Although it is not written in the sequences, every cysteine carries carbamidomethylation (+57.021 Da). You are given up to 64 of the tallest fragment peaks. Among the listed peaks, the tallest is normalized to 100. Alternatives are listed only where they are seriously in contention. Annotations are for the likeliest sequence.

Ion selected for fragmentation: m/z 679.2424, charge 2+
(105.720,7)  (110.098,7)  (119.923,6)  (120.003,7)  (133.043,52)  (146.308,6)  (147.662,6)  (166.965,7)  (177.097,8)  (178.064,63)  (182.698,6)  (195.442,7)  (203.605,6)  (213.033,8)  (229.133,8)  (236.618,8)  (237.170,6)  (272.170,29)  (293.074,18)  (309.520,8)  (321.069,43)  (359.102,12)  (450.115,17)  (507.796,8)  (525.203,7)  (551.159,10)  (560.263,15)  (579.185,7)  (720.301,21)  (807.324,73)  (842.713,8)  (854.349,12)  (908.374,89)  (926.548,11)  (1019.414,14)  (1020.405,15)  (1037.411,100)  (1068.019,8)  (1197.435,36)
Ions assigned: y2 +PR = 272.17 | y4 +CQ = 560.26 | y5 +C = 720.30 | y6 +S = 807.32 | y7 +T = 908.37 | y8 +E = 1037.41 | y9 +C = 1197.44 | b2 +CC = 321.07 | b3 +E = 450.12 | b4 +T = 551.16 | y8-H2O = 1019.41 | y8-NH3 = 1020.41 | a1 = 133.04 | a2 = 293.07
Hits:
#1 CCETSCCQPR: 99%
Elemental formula: C48H80N18O20S4
Error: +1.7 ppm
Matched intensity: 68%
Bond coverage: 7 of 9

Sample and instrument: The origin of the sample is Homo sapiens. The technique used to fragment the peptides was HCD.